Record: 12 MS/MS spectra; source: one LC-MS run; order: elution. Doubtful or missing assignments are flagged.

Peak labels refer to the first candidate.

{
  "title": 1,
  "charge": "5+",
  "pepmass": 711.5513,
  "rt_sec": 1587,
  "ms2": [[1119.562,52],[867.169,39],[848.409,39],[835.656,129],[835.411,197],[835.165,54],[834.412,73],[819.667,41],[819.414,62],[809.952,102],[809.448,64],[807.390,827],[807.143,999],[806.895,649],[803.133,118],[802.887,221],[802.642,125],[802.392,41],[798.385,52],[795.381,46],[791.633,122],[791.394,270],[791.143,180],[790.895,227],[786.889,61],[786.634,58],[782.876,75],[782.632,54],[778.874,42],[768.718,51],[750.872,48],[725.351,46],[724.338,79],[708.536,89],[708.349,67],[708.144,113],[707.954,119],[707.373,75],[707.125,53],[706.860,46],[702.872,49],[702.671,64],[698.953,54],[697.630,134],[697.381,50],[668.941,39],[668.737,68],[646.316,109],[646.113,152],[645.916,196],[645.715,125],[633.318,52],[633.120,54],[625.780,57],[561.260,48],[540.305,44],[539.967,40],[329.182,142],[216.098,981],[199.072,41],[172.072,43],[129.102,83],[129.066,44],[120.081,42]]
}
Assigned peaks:
ion	m/z
b2	216.10
y29^5 iso1	645.92
y29^5 iso2	646.11
b3	329.18
y29^5	645.72
y29^5 iso3	646.32
y15++ iso1	809.95
y6	724.34
y15++	809.45
y10	1119.56
y21+++	768.72
y7	795.38
y15+++ iso1	540.31
imm F	120.08
b2-NH3	199.07
y15+++	539.97
Best candidate: TNLPQGSREHEEAENNEGGKKKPVQAPRM(+15.99)GTF isolated at M+1
Confidence: 85%
Runners-up: another sequence or form 15%
Chemical formula: C148H238N48O52S
Order not shown by the fragments: T1-N2, P4-E11, E12-E17, G18-K22, P23-Q25, P27-F32

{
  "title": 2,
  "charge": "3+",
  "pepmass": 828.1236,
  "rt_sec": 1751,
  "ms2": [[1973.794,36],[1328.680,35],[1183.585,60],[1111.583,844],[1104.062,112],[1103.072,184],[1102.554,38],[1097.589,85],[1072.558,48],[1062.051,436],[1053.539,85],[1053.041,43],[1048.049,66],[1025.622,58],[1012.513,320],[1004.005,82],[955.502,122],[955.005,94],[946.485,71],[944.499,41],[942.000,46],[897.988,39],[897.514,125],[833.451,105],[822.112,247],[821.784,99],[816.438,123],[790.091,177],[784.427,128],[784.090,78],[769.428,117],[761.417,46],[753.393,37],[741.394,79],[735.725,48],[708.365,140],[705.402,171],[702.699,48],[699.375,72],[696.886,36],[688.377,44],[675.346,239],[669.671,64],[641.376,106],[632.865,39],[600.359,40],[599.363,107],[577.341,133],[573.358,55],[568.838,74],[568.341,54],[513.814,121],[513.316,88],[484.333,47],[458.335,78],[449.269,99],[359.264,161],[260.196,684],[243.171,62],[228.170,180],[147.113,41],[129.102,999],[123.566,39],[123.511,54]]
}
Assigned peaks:
ion	m/z
b19++	1111.58
y2	260.20
b18++	1062.05
b17++	1012.51
precursor-NH3+++	822.11
b19-NH3++	1103.07
internal-VK	228.17
b12++	705.40
y3	359.26
b10++	577.34
b8	897.51
y7	816.44
b16++ iso1	955.50
b9++ iso1	513.81
b13++	769.43
b5	599.36
b11++	641.38
b14++	833.45
b8++	449.27
precursor-H2O+++	821.78
b16++	955.01
b9++	513.32
b18-NH3++	1053.54
b17-NH3++	1004.01
y4	458.34
b10-NH3++	568.84
b16-NH3++	946.49
y2-NH3	243.17
y10-NH3	1183.59
b9	1025.62
y5	573.36
b10-H2O++	568.34
y9	1072.56
b4	484.33
y16++	942.00
y6	688.38
b18-H2O++	1053.04
y8	944.50
b11-NH3++	632.87
b12-NH3++	696.89
y11	1328.68
Best candidate: RAKKDNLAKQQQQQQN(+0.98)DVVKL isolated at M+1
Confidence: 80%
Runners-up: RAKKDNLAKQQQQQQ(+0.98)NDVVKL isolated at M+1 5%

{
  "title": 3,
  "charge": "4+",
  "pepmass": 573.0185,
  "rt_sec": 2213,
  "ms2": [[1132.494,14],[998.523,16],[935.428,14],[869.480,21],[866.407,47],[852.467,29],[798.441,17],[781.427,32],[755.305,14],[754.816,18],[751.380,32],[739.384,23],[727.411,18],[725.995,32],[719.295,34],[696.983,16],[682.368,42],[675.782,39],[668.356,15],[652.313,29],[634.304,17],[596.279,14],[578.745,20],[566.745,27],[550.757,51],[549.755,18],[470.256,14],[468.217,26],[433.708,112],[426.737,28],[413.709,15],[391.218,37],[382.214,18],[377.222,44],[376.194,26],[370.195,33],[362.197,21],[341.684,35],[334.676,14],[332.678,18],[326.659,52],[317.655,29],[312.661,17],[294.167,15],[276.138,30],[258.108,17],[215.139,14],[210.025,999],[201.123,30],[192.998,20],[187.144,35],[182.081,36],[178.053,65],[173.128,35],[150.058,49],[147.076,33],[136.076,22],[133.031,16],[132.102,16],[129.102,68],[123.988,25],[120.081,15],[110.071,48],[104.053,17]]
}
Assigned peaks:
ion	m/z
y9++	550.76
imm H	110.07
b6	682.37
y11++	675.78
b7++	391.22
b6++	341.68
a2	173.13
y12++	719.30
y19+++	726.00
b7	781.43
b2	201.12
b8	852.47
b8++	426.74
b6-H2O++	332.68
b7-H2O++	382.21
y13++	754.82
imm M	104.05
y1	132.10
y18+++	696.98
b9++	470.26
Best candidate: ISHRSTVASCM(+15.99)HRQETVDCL
Confidence: 90%
Chemical formula: C91H153N31O32S3
Order not shown by the fragments: H3-T6, C10-M11, H12-C19

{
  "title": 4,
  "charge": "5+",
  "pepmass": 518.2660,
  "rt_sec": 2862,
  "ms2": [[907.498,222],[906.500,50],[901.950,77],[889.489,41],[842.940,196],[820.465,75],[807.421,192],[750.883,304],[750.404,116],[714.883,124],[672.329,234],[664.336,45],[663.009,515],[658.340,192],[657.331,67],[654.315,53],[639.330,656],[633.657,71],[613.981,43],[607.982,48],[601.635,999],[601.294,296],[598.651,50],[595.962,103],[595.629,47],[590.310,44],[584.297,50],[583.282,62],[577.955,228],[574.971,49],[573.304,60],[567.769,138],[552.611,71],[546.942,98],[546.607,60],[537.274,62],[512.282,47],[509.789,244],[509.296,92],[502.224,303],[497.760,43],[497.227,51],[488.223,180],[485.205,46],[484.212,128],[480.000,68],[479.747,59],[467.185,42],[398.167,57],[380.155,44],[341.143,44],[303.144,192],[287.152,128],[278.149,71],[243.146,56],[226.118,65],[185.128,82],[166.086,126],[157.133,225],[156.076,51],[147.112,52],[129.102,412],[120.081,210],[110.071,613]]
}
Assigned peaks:
ion	m/z
y15+++	601.64
y16+++	639.33
imm H	110.07
y17+++	663.01
b5	502.22
b6	601.29
b7	672.33
y14+++	577.96
internal-AI-CO	157.13
imm F	120.08
y2	303.14
y4	488.22
y9++	567.77
b5-H2O	484.21
y1	166.09
internal-AI	185.13
y15++	901.95
b2-NH3	226.12
b6-H2O	583.28
b4-NH3	398.17
b2	243.15
b7-H2O	654.32
b3-NH3	341.14
Best candidate: NKDGSVAIASKPREVREFN(+0.98)GQHF
Confidence: 80%
Runners-up: another sequence or form 20%

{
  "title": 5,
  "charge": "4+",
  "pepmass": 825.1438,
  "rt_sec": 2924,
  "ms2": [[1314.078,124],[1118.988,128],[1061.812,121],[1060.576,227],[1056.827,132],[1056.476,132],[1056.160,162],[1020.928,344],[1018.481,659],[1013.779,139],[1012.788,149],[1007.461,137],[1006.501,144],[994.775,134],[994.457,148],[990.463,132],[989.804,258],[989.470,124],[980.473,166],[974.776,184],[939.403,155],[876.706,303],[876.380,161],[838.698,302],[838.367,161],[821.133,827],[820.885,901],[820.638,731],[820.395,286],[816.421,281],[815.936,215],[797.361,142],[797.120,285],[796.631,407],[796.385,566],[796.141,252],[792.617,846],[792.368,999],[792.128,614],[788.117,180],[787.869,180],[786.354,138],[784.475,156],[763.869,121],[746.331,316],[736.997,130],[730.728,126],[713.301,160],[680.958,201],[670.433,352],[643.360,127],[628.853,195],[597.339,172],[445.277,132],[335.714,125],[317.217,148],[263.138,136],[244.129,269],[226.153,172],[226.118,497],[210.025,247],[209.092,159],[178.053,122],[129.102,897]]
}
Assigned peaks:
ion	m/z
precursor-NH3++++ iso1	820.89
precursor-NH3++++ iso2	821.13
precursor-NH3++++	820.64
y26+++	1018.48
b2-H2O	226.12
y6	670.43
b17++	1020.93
b19+++	746.33
b21+++ iso1	838.70
precursor-H2O++++	820.40
b2	244.13
y25+++ iso1	989.80
y9	1060.58
b17+++	680.96
y11++	628.85
b21+++	838.37
b22+++	876.38
b18+++	713.30
y7	784.48
b16++	939.40
y3	317.22
y4	445.28
b19++	1118.99
y6++	335.71
b22++	1314.08
y25+++	989.47
Best candidate: DKSC(+57.02)SDRAMESTESRHYPVFENPKQGKL isolated at M+1
Confidence: 90%
Chemical formula: C138H218N42O48S2
Order not shown by the fragments: D1-K2, C4-H16, F20-E21, P23-K24, G26-L28

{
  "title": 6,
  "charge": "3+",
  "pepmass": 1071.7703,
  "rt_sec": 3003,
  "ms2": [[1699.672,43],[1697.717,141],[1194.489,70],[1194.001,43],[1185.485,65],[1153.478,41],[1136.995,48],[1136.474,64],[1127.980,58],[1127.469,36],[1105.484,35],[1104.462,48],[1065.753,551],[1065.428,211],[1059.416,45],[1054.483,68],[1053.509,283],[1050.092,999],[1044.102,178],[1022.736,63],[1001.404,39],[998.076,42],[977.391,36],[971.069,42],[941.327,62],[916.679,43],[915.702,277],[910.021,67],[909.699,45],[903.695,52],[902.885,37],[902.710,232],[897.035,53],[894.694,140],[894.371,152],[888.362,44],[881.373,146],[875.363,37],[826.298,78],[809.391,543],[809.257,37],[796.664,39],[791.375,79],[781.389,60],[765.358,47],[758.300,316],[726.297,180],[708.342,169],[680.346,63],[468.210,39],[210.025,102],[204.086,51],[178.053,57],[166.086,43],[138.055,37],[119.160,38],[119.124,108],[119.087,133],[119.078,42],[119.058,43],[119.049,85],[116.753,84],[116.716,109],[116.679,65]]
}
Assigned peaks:
ion	m/z
precursor-NH3+++	1065.75
b13++	758.30
precursor-H2O+++	1065.43
y19	1697.72
b8	826.30
b22++	1194.49
b22-H2O++	1185.49
y23++	1136.47
b9	941.33
y23-NH3++	1127.98
y1	166.09
y24++	1194.00
y30+++	998.08
y5	468.21
y23-H2O++	1127.47
Best candidate: GYGNDGFDDRM(+15.99)RDGRGMGGHGYGGAGDASSGF isolated at M+1
Confidence: 55%
Runners-up: another sequence or form 45%

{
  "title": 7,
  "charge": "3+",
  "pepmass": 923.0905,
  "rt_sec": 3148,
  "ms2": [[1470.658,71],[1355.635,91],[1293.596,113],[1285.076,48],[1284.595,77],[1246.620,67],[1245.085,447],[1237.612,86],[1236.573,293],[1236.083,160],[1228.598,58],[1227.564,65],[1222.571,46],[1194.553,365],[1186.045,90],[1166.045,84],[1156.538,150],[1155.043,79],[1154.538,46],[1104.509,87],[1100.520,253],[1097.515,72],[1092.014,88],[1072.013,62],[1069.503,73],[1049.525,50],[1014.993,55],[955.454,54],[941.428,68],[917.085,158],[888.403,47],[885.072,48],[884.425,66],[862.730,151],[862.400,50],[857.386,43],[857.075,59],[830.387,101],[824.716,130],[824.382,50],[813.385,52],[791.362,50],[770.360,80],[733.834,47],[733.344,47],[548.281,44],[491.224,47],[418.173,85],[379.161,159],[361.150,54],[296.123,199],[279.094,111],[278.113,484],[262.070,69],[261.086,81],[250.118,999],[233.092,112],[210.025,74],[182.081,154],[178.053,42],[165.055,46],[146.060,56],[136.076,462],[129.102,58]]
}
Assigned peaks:
ion	m/z
a2	250.12
b2	278.11
imm Y	136.08
y23++	1245.09
y22++	1194.55
y23-NH3++	1236.57
y20++	1100.52
y2	296.12
b23++	1236.08
b3	379.16
precursor-NH3+++	917.09
y1	182.08
y10	1156.54
y2-NH3	279.09
y23+++	830.39
y12	1355.64
y22-NH3++	1186.05
y20-NH3++	1092.01
b4-H2O	418.17
y21++	1166.05
b2-NH3	261.09
y11	1284.60
y9	1069.50
y13	1470.66
y7	884.43
b23-NH3++	1227.56
y19++	1072.01
y18++	1014.99
y8	955.45
b3-H2O	361.15
y6	813.39
y14-NH3++	791.36
Best candidate: NYTGMGNSTNKKDAQSNAARDFVNY isolated at M+1
Confidence: 99%
Chemical formula: C115H176N36O42S
Order not shown by the fragments: N1-Y2, S8-K12, R20-V23

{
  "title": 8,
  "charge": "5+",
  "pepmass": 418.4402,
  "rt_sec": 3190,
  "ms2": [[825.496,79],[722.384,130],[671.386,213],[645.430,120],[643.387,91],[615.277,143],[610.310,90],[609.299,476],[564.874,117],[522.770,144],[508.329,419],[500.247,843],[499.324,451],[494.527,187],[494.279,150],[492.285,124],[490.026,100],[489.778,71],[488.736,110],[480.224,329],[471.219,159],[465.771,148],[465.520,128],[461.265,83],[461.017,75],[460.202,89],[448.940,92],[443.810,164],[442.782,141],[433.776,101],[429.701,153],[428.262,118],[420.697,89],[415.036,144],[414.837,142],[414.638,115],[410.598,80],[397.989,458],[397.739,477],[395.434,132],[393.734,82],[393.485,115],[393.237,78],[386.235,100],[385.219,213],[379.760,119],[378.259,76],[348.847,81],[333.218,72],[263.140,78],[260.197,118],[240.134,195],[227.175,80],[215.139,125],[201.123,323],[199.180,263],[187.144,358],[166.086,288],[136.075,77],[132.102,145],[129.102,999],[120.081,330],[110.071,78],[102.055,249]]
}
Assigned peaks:
ion	m/z
b4	500.25
y4-H2O	499.32
y8++	508.33
b8++	480.22
a2	201.12
imm E	102.06
b3	385.22
y7++	443.81
b8-H2O++	471.22
b7++	429.70
y1	132.10
precursor-NH3^5 iso1	415.04
b5	615.28
precursor-NH3^5	414.84
y5	645.43
y6++	379.76
y2	260.20
y9++	564.87
precursor-H2O^5	414.64
y11+++	448.94
b7-H2O++	420.70
internal-DKDT	460.20
y10+++	410.60
Best candidate: DLRDDKDTIEKLKEKKL isolated at M+1
Confidence: 99%
Chemical formula: C90H159N25O31
Order not shown by the fragments: D1-R3, K13-K15

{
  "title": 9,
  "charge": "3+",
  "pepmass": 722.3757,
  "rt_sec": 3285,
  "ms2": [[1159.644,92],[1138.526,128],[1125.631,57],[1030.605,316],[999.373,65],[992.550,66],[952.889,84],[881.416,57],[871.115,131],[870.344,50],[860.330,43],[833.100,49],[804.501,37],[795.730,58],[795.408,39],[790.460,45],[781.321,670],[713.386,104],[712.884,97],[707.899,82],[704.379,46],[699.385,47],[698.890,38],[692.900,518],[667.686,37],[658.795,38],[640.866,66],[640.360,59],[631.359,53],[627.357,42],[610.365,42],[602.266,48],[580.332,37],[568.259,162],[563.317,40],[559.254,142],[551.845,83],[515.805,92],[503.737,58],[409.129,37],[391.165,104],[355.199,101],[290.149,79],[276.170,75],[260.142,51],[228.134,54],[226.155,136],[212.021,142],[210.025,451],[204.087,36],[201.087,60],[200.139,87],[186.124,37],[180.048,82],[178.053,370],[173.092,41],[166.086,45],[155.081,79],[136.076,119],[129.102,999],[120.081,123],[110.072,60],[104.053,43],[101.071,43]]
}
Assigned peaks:
ion	m/z
b7	781.32
y11++	692.90
y8	1030.61
b10++	568.26
b10-H2O++	559.25
imm F	120.08
b7++	391.17
internal-PKE	355.20
y9	1159.64
y8++	515.81
imm H	110.07
b9++	503.74
y1	166.09
imm Q	101.07
y6	804.50
y9++	580.33
Best candidate: RGEEGHDPKEPEQLRKLF
Confidence: 90%
Chemical formula: C94H149N29O30
Order not shown by the fragments: R1-D7, P8-K9, P11-E12, Q13-L17

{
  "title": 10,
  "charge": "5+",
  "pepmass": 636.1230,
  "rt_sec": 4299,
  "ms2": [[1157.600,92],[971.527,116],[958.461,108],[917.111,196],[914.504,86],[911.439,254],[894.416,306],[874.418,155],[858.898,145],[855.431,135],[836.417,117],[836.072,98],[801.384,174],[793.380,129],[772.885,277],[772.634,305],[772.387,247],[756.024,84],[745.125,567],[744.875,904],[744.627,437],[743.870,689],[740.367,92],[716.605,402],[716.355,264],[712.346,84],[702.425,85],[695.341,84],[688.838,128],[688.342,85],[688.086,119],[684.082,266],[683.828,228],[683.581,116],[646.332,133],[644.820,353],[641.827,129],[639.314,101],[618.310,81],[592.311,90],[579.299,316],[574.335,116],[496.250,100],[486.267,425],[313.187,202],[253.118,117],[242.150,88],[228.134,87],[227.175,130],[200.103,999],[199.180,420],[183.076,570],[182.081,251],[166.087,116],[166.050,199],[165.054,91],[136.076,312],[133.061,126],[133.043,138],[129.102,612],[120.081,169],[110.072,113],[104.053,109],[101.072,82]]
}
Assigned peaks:
ion	m/z
b2	200.10
y14++	743.87
b2-NH3	183.08
y9++	486.27
internal-LI-CO	199.18
y12++	644.82
y11++	579.30
imm Y	136.08
y17++	894.42
b3	313.19
y25+++	917.11
y15++	801.38
y24+++	874.42
y16++	858.90
internal-LI	227.18
y22+++	793.38
b15-NH3++	836.42
y5	574.34
y9	971.53
imm M	104.05
y18++	958.46
y18+++	639.31
y14+++	496.25
y23+++	836.07
y11	1157.60
y2-H2O	242.15
y8	914.50
y6	702.43
y13++	695.34
imm Q	101.07
Best candidate: AQLIQDKLDAYKADDPTMGEGPDKARSQL isolated at M+2
Confidence: 99%
Chemical formula: C135H220N38O48S
Order not shown by the fragments: A1-Q2, L8-Y11, G19-E20, P22-D23, A25-L29

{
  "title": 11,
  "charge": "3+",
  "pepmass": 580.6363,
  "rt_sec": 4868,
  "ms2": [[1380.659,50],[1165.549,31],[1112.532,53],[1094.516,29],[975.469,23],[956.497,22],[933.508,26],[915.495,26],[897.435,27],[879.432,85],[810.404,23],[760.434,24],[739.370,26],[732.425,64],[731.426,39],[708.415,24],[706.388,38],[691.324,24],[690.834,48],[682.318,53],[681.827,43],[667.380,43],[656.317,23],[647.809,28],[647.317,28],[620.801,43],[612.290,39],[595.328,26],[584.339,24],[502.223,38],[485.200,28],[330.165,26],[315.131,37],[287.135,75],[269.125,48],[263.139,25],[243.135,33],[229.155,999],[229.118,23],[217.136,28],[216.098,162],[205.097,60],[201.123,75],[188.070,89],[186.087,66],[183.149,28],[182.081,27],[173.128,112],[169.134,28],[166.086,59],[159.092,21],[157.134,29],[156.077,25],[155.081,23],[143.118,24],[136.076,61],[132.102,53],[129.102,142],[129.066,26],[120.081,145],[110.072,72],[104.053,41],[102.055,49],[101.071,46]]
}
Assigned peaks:
ion	m/z
y2	229.16
b2	216.10
internal-SL-CO	173.13
b3	287.14
internal-SL	201.12
internal-NA	186.09
b10	1112.53
y1	132.10
b13-H2O	1380.66
b3-H2O	269.13
b13-H2O++	690.83
imm Q	101.07
b11++	620.80
b11-NH3++	612.29
b5	502.22
internal-LQ(+0.98)	243.14
b10-H2O	1094.52
b5-NH3	485.20
b12-H2O++	647.32
b12-NH3++	647.81
internal-PDRLQ(+0.98)Q	739.37
b13-NH3++	691.32
b12++	656.32
Best candidate: TNANTPDRLQ(+0.98)QASLPL
Confidence: 50%
Runners-up: TNAN(+0.98)TPDRLQQASLPL 40%

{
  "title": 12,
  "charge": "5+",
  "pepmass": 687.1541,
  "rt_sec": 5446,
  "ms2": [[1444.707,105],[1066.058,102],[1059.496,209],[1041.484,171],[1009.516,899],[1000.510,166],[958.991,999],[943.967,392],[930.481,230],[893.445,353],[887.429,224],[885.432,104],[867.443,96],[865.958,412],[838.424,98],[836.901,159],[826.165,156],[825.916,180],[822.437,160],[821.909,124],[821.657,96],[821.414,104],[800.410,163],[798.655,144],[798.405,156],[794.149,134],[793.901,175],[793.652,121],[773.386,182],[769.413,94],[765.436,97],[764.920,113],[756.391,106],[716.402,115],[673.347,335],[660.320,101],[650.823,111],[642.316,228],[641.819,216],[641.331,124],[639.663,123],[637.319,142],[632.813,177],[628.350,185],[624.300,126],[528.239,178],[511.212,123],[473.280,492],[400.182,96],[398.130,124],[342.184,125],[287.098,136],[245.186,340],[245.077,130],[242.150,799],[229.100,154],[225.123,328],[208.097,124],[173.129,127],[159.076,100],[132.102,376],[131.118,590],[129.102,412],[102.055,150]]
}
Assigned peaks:
ion	m/z
y17++	958.99
y18++	1009.52
b2	242.15
y4	473.28
y15++	865.96
y1	132.10
y2	245.19
y18+++	673.35
b2-NH3	225.12
b12-H2O++ iso1	642.32
b12-H2O++	641.82
b5	528.24
y9-NH3	1000.51
y14++	822.44
internal-PM	229.10
imm E	102.06
internal-GND	287.10
internal-DE	245.08
b6-NH3	624.30
internal-PML	342.18
b6	641.33
y17+++	639.66
b5-NH3	511.21
y6	716.40
b12++	650.82
b17-H2O++	885.43
y19++	1066.06
internal-TG	159.08
internal-GNDL	400.18
b24+++	867.44
b7	769.41
Best candidate: IQGNDLKIDESSLTGESDQVRKSVDKDPMLL isolated at M+1
Confidence: 99%
Chemical formula: C144H244N40O54S
Order not shown by the fragments: I1-Q2, G3-D5, I8-S12, G15-E16, D18-V24, K26-D27, P28-M29

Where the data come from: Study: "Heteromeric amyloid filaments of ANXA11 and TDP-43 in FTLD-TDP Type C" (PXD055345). The biological source of the sample is Homo sapiens. Experimental condition: material: prefrontal cortex, sarkosyl-insoluble filament extract; clinical group: FTLD-TDP type C; extract: sarkosyl-insoluble, chymotrypsin digest; fraction: 3. The proteins were cleaved with chymotrypsin. The spectra come from Q Exactive Plus, and fragmentation was by HCD.